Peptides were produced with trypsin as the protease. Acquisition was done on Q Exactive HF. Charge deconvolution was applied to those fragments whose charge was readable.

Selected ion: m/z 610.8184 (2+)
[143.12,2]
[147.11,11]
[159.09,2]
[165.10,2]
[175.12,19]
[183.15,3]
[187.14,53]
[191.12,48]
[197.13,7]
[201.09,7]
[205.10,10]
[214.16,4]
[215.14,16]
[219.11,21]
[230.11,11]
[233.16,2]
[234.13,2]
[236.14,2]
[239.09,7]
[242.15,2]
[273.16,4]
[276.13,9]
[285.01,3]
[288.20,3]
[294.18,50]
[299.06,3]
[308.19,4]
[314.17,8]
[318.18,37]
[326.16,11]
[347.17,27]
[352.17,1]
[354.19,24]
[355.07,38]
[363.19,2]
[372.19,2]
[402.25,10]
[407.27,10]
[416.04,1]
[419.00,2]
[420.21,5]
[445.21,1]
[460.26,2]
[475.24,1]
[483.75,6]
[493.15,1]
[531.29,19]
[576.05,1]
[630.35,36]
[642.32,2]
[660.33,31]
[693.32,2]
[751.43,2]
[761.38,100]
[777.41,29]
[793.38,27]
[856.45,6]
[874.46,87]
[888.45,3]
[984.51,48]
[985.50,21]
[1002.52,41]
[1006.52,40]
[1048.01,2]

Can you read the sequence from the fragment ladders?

Precursor m/z 610.8184 at 2+ works out to 1219.622 Da neutral mass.

Stepping through the y ions from the C-terminus, beginning from water plus a proton (19.018):
y1 175.12: +156.10 = R
y2 288.20: +113.08 = L/I
y3 402.25: +114.05 = N
y4 531.29: +129.04 = E
y5 660.33: +129.04 = E
y6 761.38: +101.05 = T
y7 874.46: +113.08 = L/I
y8 1002.52: +128.06 = Q
Gap between the last y ion and the whole peptide (MH+): 218.11 = a gap that fits A + F (order open)

The b ions, taken from the N-terminus, build up from a proton (1.007):
b2 219.11: +218.10 = a gap that fits A + F (order open)
b3 347.17: +128.06 = Q
b4 460.26: +113.09 = L/I

What the steps support is <218.10>QLTEENLR; they leave the rest open. I and L are not distinguished.

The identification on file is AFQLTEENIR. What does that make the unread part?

218.10: AF, 218.106 by calculation
The peptide's calculated mass is 1219.620 Da.

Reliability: 0.99
Ion assignments:
y(1) 175.12
int. LT-CO 187.14
a(2) 191.12
int. LT-H2O 197.13
int. QL-CO 214.16
int. LT 215.14
b(2) 219.11
int. QL 242.15
int. FQ 276.13
y(2) 288.20
b(3) 347.17
y(6)-H2O²⁺ 372.19
y(3) 402.25
b(4) 460.26
y(4) 531.29
y(5)-H2O 642.32
y(5) 660.33
y(6) 761.38
y(7)-H2O 856.45
y(7) 874.46
y(8)-H2O 984.51
y(8)-NH3 985.50
y(8) 1002.52